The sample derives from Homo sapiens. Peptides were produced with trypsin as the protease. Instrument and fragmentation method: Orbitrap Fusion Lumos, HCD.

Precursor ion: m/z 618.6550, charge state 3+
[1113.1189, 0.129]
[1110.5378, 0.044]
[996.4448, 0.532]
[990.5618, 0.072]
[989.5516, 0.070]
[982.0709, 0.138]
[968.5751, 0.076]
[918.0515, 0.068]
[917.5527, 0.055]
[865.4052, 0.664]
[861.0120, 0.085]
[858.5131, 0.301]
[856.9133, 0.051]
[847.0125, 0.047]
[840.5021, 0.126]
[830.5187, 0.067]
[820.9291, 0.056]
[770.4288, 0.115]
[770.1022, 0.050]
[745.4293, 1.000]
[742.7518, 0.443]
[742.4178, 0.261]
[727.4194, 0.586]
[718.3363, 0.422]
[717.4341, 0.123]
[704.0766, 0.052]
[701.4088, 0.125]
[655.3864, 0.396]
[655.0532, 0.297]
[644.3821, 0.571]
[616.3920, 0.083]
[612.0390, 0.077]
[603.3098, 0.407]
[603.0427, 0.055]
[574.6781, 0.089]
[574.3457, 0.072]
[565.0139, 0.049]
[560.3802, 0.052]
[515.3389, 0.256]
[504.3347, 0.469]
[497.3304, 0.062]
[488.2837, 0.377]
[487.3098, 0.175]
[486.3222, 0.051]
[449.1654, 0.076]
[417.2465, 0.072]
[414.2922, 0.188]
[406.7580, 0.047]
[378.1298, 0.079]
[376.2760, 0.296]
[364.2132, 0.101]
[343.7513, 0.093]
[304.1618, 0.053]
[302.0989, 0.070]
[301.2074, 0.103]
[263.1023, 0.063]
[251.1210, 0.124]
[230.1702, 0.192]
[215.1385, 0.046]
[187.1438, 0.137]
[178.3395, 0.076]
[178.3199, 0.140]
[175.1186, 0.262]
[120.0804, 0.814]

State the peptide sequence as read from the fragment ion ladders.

The 3+ precursor at m/z 618.6550 corresponds to a neutral mass of 1852.943 Da.

y series, reading in from the C-terminus, initial value water plus a proton (19.018):
y1 175.1186: +156.1008 = R
y2 304.1618: +129.0432 = E
y3 417.2465: +113.0847 = L/I
y4 488.2837: +71.0372 = A
y5 603.3098: +115.0261 = D
y6 718.3363: +115.0265 = D
y7 865.4052: +147.0689 = F
y8 996.4448: +131.0396 = M
End of the y ladder to MH+: 857.51 = a gap of unknown composition

b series from the N-terminal end, starting value H+ (1.007):
b1 301.2074: +300.2001 = A with the terminal +229.16
b2 414.2922: +113.0848 = L/I
b3 515.3389: +101.0467 = T
b4 644.3821: +129.0432 = E
b5 745.4293: +101.0472 = T
b6 858.5131: +113.0838 = L/I
b7 989.5516: +131.0385 = M

The peptide comes out as (+229.16)-ALTETIMFDDAIER, calculated mass 1852.944 Da. The ladders do not distinguish L from I.

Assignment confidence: almost certain
What each peak is: 175.1186 is y1+ +R, 304.1618 is y2+ +E, 417.2465 is y3+ +I, 488.2837 is y4+ +A, 603.3098 is y5+ +D, 718.3363 is y6+ +D, 865.4052 is y7+ +F, 996.4448 is y8+ +M, 301.2074 is b1+ +(+229.16)-A, 414.2922 is b2+ +L, 515.3389 is b3+ +T, 644.3821 is b4+ +E, 745.4293 is b5+ +T, 858.5131 is b6+ +I, 989.5516 is b7+ +M, 497.3304 is b3-H2O+, 727.4194 is b5-H2O+, 840.5021 is b6-H2O+, 717.4341 is a5+, 830.5187 is a6+, 187.1438 is internal LT-CO, 215.1385 is internal LT, 263.1023 is internal FD, 302.0989 is internal DDA, 378.1298 is internal FDD, 449.1654 is internal FDDA, 120.0804 is F immonium, 230.1702 is whole tag, 990.5618 is b7+ M+1